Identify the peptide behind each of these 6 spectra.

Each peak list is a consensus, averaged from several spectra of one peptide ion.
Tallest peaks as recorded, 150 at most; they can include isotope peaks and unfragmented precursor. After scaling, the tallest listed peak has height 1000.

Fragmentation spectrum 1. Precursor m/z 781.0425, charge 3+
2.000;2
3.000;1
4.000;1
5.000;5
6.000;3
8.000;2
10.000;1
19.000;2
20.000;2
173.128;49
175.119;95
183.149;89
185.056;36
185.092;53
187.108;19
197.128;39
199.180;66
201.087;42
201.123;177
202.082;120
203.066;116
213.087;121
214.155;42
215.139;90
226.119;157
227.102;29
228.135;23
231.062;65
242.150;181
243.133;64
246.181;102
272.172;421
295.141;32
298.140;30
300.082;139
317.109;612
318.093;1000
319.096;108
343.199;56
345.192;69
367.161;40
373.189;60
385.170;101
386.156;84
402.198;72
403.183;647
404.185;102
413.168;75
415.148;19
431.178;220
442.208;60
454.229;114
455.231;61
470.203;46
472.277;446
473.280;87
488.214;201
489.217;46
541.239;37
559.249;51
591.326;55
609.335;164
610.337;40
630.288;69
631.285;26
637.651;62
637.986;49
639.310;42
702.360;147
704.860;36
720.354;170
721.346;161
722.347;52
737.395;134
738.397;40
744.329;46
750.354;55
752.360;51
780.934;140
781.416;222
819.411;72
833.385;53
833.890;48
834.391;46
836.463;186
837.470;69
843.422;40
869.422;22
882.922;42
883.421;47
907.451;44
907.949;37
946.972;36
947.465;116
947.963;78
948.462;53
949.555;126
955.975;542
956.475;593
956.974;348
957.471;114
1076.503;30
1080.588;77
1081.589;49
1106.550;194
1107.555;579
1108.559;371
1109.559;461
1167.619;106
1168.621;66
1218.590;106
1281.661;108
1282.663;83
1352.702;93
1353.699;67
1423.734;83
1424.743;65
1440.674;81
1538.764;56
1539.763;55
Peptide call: SN(+0.98)DIPGAFDAANSMLVQHPEVK (confidence 0.99)
Monoisotopic mass: 2340.1056 Da
Marked peaks: 185.056 = b_2-H2O | 202.082 = int NS | 203.066 = b_2 | 226.119 = int PGA | 227.102 = int PE | 228.135 = int VQ | 231.062 = int N(+0.98)D | 246.181 = y_2 | 300.082 = b_3-H2O | 318.093 = b_3 | 319.096 = b_3 M+1 | 373.189 = int PGAF | 403.183 = a_4 | 404.185 = a_4 M+1 | 413.168 = b_4-H2O | 431.178 = b_4 | 472.277 = y_4 | 473.280 = y_4 M+1 | 488.214 = int PGAFD | 489.217 = int PGAFD M+1 | 559.249 = int PGAFDA | 591.326 = y_5-H2O | 609.335 = y_5 | 610.337 = y_5 M+1 | 737.395 = y_6 | 738.397 = y_6 M+1 | 836.463 = y_7 | 837.470 = y_7 M+1 | 843.422 = y_15++ | 907.451 = y_17++ | 907.949 = y_17++ M+1 | 946.972 = y_18-H2O++ | 947.465 = y_18-NH3++ | 947.963 = y_18-NH3++ M+1 | 948.462 = y_18-NH3++ M+2 | 949.555 = y_8 | 955.975 = y_18++ | 956.475 = y_18++ M+1 | 956.974 = y_18++ M+2 | 957.471 = y_18++ M+3 | 1080.588 = y_9 | 1081.589 = y_9 M+1 | 1167.619 = y_10 | 1168.621 = y_10 M+1 | 1281.661 = y_11 | 1282.663 = y_11 M+1 | 1352.702 = y_12 | 1353.699 = y_12 M+1 | 1423.734 = y_13 | 1424.743 = y_13 M+1 | 1538.764 = y_14 | 1539.763 = y_14 M+1

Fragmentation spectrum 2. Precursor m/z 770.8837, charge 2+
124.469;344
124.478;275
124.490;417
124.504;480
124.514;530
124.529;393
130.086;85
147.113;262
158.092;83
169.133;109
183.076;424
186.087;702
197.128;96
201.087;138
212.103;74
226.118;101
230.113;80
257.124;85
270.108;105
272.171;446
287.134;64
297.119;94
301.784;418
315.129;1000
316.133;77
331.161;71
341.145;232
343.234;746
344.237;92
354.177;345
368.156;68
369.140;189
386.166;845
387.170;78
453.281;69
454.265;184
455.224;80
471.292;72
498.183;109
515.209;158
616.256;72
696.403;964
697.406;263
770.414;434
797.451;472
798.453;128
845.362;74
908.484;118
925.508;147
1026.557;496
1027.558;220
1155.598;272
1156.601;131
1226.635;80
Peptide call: (+42.01)-SANAETQTPQQPVK (confidence 0.99)
Monoisotopic mass: 1539.7529 Da
Marked peaks: 130.086 = y_1-NH3 | 147.113 = y_1 | 158.092 = int AN-CO | 169.133 = int PV-CO | 183.076 = b_2-H2O | 186.087 = int AN | 197.128 = int PV | 201.087 = b_2 | 212.103 = int TQ-H2O | 226.118 = int PQ | 230.113 = int TQ | 257.124 = int QQ | 287.134 = a_3 | 297.119 = b_3-H2O | 315.129 = b_3 | 316.133 = b_3 M+1 | 331.161 = int TQT | 343.234 = y_3 | 344.237 = y_3 M+1 | 354.177 = int PQQ | 368.156 = b_4-H2O | 369.140 = b_4-NH3 | 386.166 = b_4 | 387.170 = b_4 M+1 | 453.281 = y_4-H2O | 454.265 = y_4-NH3 | 455.224 = int QTPQ | 471.292 = y_4 | 498.183 = b_5-NH3 | 515.209 = b_5 | 616.256 = b_6 | 696.403 = y_6 | 697.406 = y_6 M+1 | 797.451 = y_7 | 798.453 = y_7 M+1 | 845.362 = b_8 | 908.484 = y_8-NH3 | 925.508 = y_8 | 1026.557 = y_9 | 1027.558 = y_9 M+1 | 1155.598 = y_10 | 1156.601 = y_10 M+1 | 1226.635 = y_11

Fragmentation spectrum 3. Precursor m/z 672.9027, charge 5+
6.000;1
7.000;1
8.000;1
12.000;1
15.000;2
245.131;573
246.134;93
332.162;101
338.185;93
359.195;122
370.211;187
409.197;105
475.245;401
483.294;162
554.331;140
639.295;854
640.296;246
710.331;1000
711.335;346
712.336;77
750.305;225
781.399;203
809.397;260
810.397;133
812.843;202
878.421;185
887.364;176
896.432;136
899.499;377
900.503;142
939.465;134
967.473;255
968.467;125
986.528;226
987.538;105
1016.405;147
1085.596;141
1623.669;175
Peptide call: RYGFDAVSAVTPFYYPFSFEEHC(+57.02)DHYR (confidence 0.90)
Monoisotopic mass: 3359.4771 Da
Marked peaks: 245.131 = int PF | 246.134 = int PF M+1 | 332.162 = int PFS | 338.185 = y_2 | 359.195 = int SAVT | 475.245 = y_3 | 639.295 = b_5 | 640.296 = b_5 M+1 | 710.331 = b_6 | 711.335 = b_6 M+1 | 712.336 = b_6 M+2 | 750.305 = y_5 | 781.399 = a_7 | 809.397 = b_7 | 810.397 = b_7 M+1 | 878.421 = b_8-H2O | 887.364 = y_6 | 896.432 = b_8 | 939.465 = a_9 | 967.473 = b_9 | 968.467 = b_9 M+1 | 1016.405 = y_7 | 1623.669 = y_12

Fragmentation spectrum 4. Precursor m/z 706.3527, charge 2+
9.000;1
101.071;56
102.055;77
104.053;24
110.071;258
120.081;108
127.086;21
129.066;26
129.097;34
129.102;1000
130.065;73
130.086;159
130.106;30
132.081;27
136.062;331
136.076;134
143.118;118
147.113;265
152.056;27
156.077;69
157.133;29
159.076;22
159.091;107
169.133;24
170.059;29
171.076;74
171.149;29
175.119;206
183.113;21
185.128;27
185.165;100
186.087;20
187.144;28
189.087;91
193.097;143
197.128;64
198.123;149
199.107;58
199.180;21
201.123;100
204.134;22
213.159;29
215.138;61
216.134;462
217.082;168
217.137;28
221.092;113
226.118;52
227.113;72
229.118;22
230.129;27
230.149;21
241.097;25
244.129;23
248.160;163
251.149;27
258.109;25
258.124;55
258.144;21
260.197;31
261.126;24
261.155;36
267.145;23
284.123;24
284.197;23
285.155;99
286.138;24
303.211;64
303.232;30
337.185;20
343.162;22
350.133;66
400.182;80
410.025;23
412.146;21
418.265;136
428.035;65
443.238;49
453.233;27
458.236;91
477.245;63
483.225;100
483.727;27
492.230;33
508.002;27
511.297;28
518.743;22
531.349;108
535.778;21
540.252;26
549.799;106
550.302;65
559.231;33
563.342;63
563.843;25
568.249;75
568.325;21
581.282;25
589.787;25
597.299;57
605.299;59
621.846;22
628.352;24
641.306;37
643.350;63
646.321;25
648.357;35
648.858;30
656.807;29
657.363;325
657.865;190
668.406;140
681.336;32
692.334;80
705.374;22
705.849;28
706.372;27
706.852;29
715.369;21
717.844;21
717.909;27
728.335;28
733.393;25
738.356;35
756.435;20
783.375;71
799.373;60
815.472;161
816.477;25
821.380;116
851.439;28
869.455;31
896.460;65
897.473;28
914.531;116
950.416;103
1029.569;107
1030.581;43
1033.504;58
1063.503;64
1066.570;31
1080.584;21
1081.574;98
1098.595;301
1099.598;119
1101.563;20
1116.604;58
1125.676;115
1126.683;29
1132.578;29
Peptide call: SKS(+79.97)DVFHLGLTK (confidence 0.85) / S(+79.97)KSDVFHLGLTK (confidence 0.15)
Positional isomers that this scan does not fully resolve.
Monoisotopic mass: 1410.6908 Da
Marked peaks (best match): 110.071 = immonium H | 120.081 = immonium F | 129.102 = y_1-H2O | 130.086 = y_1-NH3 | 130.106 = y_1-H2O M+1 | 147.113 = y_1 | 198.123 = b_2-H2O | 199.107 = b_2-NH3 | 216.134 = b_2 | 217.137 = b_2 M+1 | 230.149 = y_2-H2O | 248.160 = y_2 | 284.197 = int LGL | 285.155 = b_3-H3PO4 | 400.182 = b_4-H3PO4 | 418.265 = y_4 | 477.245 = b_9-H3PO4++ | 531.349 = y_5 | 549.799 = y_10-H3PO4++ | 550.302 = y_10-H3PO4++ M+1 | 589.787 = y_10-H2O++ | 646.321 = b_6-H3PO4 | 657.363 = p-H3PO4++ | 657.865 = p-H3PO4++ M+1 | 668.406 = y_6 | 783.375 = b_7-H3PO4 | 815.472 = y_7 | 816.477 = y_7 M+1 | 896.460 = b_8-H3PO4 | 897.473 = b_8-H3PO4 M+1 | 1029.569 = y_9 | 1030.581 = y_9 M+1 | 1066.570 = b_10-H3PO4 | 1098.595 = y_10-H3PO4 | 1099.598 = y_10-H3PO4 M+1

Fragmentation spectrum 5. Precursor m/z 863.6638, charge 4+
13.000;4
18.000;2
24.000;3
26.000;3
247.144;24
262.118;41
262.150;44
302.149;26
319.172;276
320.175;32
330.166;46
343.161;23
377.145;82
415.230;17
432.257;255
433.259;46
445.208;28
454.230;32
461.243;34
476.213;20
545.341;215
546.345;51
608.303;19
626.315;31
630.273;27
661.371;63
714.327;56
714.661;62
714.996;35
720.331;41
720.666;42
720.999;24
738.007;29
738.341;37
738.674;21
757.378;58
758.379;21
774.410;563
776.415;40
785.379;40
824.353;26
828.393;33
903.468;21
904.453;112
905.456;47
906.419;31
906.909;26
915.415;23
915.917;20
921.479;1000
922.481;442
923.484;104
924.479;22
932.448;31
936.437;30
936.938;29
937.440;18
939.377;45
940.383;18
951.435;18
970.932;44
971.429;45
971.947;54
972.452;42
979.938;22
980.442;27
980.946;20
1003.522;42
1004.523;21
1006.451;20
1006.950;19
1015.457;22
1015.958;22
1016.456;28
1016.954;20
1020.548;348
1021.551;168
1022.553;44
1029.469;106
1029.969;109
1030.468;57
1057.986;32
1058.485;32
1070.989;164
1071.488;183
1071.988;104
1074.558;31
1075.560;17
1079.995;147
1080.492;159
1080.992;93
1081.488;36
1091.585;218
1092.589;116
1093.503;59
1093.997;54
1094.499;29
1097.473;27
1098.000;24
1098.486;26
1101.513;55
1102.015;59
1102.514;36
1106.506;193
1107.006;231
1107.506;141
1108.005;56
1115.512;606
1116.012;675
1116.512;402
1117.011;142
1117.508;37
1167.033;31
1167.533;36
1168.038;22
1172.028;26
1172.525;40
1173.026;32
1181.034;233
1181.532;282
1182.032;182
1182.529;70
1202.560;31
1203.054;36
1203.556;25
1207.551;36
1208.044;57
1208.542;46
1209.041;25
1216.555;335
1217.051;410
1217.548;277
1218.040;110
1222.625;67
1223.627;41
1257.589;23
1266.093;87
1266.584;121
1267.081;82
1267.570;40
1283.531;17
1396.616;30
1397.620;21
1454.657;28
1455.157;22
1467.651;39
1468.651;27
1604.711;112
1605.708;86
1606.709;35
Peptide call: SLEANN(+0.98)GHDGTWIAHPGLADTAMAVFNDILGSR (confidence 0.85) / SLEAN(+0.98)NGHDGTWIAHPGLADTAMAVFNDILGSR (confidence 0.15)
Positional isomers that this scan does not fully resolve.
Monoisotopic mass: 3450.6263 Da
Marked peaks (best match): 247.144 = int VF | 262.118 = int FN | 262.150 = y_2 | 302.149 = y_3-NH3 | 319.172 = y_3 | 320.175 = y_3 M+1 | 330.166 = b_3 | 343.161 = int NDI | 377.145 = int FND | 415.230 = y_4-NH3 | 432.257 = y_4 | 433.259 = y_4 M+1 | 454.230 = int PGLAD | 461.243 = y_8++ | 476.213 = int VFND | 545.341 = y_5 | 546.345 = y_5 M+1 | 630.273 = b_6 | 720.331 = b_21+++ | 720.666 = b_21+++ M+1 | 720.999 = b_21+++ M+2 | 757.378 = y_7-NH3 | 758.379 = y_7-NH3 M+1 | 774.410 = y_7 | 824.353 = b_8 | 903.468 = y_8-H2O | 904.453 = y_8-NH3 | 905.456 = y_8-NH3 M+1 | 921.479 = y_8 | 922.481 = y_8 M+1 | 923.484 = y_8 M+2 | 924.479 = y_8 M+3 | 936.437 = b_18++ | 936.938 = b_18++ M+1 | 937.440 = b_18++ M+2 | 939.377 = b_9 | 940.383 = b_9 M+1 | 1003.522 = y_9-NH3 | 1004.523 = y_9-NH3 M+1 | 1020.548 = y_9 | 1021.551 = y_9 M+1 | 1022.553 = y_9 M+2 | 1029.469 = b_20++ | 1029.969 = b_20++ M+1 | 1030.468 = b_20++ M+2 | 1070.989 = b_21-H2O++ | 1071.488 = b_21-H2O++ M+1 | 1071.988 = b_21-H2O++ M+2 | 1074.558 = y_10-NH3 | 1075.560 = y_10-NH3 M+1 | 1079.995 = b_21++ | 1080.492 = b_21++ M+1 | 1080.992 = b_21++ M+2 | 1081.488 = b_21++ M+3 | 1091.585 = y_10 | 1092.589 = y_10 M+1 | 1106.506 = b_22-H2O++ | 1107.006 = b_22-H2O++ M+1 | 1107.506 = b_22-H2O++ M+2 | 1108.005 = b_22-H2O++ M+3 | 1115.512 = b_22++ | 1116.012 = b_22++ M+1 | 1116.512 = b_22++ M+2 | 1117.011 = b_22++ M+3 | 1172.028 = b_23-H2O++ | 1172.525 = b_23-NH3++ | 1173.026 = b_23-NH3++ M+1 | 1181.034 = b_23++ | 1181.532 = b_23++ M+1 | 1182.032 = b_23++ M+2 | 1182.529 = b_23++ M+3 | 1207.551 = b_24-H2O++ | 1208.044 = b_24-H2O++ M+1 | 1208.542 = b_24-H2O++ M+2 | 1209.041 = b_24-H2O++ M+3 | 1216.555 = b_24++ | 1217.051 = b_24++ M+1 | 1217.548 = b_24++ M+2 | 1218.040 = b_24++ M+3 | 1222.625 = y_11 | 1223.627 = y_11 M+1 | 1266.093 = b_25++ | 1266.584 = b_25++ M+1 | 1267.081 = b_25++ M+2 | 1267.570 = b_25++ M+3 | 1283.531 = b_12 | 1396.616 = b_13 | 1397.620 = b_13 M+1 | 1467.651 = b_14 | 1468.651 = b_14 M+1 | 1604.711 = b_15 | 1605.708 = b_15 M+1 | 1606.709 = b_15 M+2

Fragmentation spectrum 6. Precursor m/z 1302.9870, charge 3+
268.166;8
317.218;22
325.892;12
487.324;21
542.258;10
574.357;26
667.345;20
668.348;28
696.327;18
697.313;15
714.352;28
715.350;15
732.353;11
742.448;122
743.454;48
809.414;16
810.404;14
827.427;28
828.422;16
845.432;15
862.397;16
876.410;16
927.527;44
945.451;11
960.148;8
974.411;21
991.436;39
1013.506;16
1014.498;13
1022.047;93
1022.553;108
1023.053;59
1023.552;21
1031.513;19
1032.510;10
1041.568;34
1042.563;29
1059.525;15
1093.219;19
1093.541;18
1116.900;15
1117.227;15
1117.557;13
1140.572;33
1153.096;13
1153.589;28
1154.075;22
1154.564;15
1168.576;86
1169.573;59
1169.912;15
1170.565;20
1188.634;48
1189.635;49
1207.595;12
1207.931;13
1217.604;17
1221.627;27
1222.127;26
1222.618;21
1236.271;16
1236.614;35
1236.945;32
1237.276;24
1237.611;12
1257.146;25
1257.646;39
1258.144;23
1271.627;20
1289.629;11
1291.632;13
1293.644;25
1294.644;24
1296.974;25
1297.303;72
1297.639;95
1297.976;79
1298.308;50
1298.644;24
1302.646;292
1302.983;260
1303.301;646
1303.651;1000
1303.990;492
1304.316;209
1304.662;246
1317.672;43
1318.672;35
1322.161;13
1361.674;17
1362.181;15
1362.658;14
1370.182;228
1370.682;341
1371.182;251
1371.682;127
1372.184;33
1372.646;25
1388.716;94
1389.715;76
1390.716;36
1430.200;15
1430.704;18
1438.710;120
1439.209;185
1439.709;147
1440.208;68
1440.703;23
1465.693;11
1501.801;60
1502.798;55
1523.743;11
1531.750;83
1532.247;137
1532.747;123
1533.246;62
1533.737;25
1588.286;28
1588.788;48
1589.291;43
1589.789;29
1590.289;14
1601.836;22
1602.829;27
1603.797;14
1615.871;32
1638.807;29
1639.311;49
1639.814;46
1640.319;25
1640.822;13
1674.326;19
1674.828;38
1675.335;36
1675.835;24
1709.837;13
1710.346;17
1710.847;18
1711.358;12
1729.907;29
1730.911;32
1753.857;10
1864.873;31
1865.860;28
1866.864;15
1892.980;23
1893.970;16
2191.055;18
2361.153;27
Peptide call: SLSNSAATLWHPEAHFDWVRPGIILYGASPSGQWR (confidence 0.90)
Monoisotopic mass: 3905.9390 Da
Marked peaks: 268.166 = int PGI | 542.258 = b_6-H2O | 714.352 = b_8-H2O | 715.350 = b_8-H2O M+1 | 732.353 = b_8 | 827.427 = b_9-H2O | 828.422 = b_9-H2O M+1 | 845.432 = b_9 | 945.451 = y_9 | 1013.506 = b_10-H2O | 1014.498 = b_10-H2O M+1 | 1022.047 = y_18++ | 1022.553 = y_18++ M+1 | 1023.053 = y_18++ M+2 | 1023.552 = y_18++ M+3 | 1031.513 = b_10 | 1032.510 = b_10 M+1 | 1140.572 = a_11 | 1153.096 = y_20++ | 1153.589 = b_20++ | 1154.075 = b_20++ M+1 | 1154.564 = b_20++ M+2 | 1168.576 = b_11 | 1169.573 = b_11 M+1 | 1170.565 = b_11 M+2 | 1221.627 = y_11 | 1222.618 = y_11 M+1 | 1236.271 = y_33+++ | 1236.614 = y_33+++ M+1 | 1236.945 = y_33+++ M+2 | 1237.276 = y_33+++ M+3 | 1257.146 = y_22++ | 1257.646 = y_22++ M+1 | 1258.144 = y_22++ M+2 | 1296.974 = p-H2O+++ | 1297.303 = p-NH3+++ | 1297.639 = p-NH3+++ M+1 | 1297.976 = p-NH3+++ M+2 | 1298.308 = p-NH3+++ M+3 | 1302.983 = p+++ | 1303.301 = p+++ M+1 | 1303.651 = p+++ M+2 | 1303.990 = p+++ M+3 | 1317.672 = y_12-NH3 | 1318.672 = y_12-NH3 M+1 | 1361.674 = y_24-NH3++ | 1362.181 = y_24-NH3++ M+1 | 1370.182 = y_24++ | 1370.682 = y_24++ M+1 | 1371.182 = y_24++ M+2 | 1371.682 = y_24++ M+3 | 1430.200 = y_25-NH3++ | 1430.704 = y_25-NH3++ M+1 | 1438.710 = y_25++ | 1439.209 = y_25++ M+1 | 1439.709 = y_25++ M+2 | 1440.208 = y_25++ M+3 | 1465.693 = b_14 | 1531.750 = y_26++ | 1532.247 = y_26++ M+1 | 1532.747 = y_26++ M+2 | 1533.246 = y_26++ M+3 | 1588.286 = y_27++ | 1588.788 = y_27++ M+1 | 1589.291 = y_27++ M+2 | 1589.789 = y_27++ M+3 | 1601.836 = y_15 | 1602.829 = y_15 M+1 | 1638.807 = y_28++ | 1639.311 = y_28++ M+1 | 1639.814 = y_28++ M+2 | 1640.319 = y_28++ M+3 | 1674.326 = y_29++ | 1674.828 = y_29++ M+1 | 1675.335 = y_29++ M+2 | 1675.835 = y_29++ M+3 | 1709.837 = b_32++ | 1710.346 = b_32++ M+1 | 1710.847 = b_32++ M+2 | 1711.358 = b_32++ M+3 | 1864.873 = b_17 | 1865.860 = b_17 M+1 | 1866.864 = b_17 M+2

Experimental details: Biological source: Escherichia coli. Spectra were acquired by HCD fragmentation.